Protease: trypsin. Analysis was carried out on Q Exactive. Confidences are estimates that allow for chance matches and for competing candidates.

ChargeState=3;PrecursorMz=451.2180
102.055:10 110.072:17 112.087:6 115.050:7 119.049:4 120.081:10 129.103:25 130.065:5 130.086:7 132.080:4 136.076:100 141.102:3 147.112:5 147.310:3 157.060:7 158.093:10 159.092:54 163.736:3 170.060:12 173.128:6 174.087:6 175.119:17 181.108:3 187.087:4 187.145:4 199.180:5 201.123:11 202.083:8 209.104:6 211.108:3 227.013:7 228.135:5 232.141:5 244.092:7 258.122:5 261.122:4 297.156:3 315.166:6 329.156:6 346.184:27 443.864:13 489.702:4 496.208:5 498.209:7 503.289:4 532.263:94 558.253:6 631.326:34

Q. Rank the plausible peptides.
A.
* NSLNEYVWNGR - 0.99

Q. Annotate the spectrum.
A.
175.119  y1
232.141  y2
346.184  y3
532.263  y4
631.326  y5
202.083  b2
315.166  b3
558.253  b5
158.093  y1-NH3
329.156  y3-NH3
258.122  y4-NH3++
297.156  b3-H2O
174.087  a2
173.128  int(SL-CO)
201.123  int(SL)
228.135  int(LN)
244.092  int(NE)
102.055  imm(E)
112.087  imm(R-NH3)
136.076  imm(Y)
159.092  imm(W)

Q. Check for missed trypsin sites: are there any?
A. No.

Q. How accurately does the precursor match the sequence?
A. The m/z should be 451.2178 in theory, so the error is +0.4 ppm.

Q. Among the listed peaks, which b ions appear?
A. b2, b3 and b5.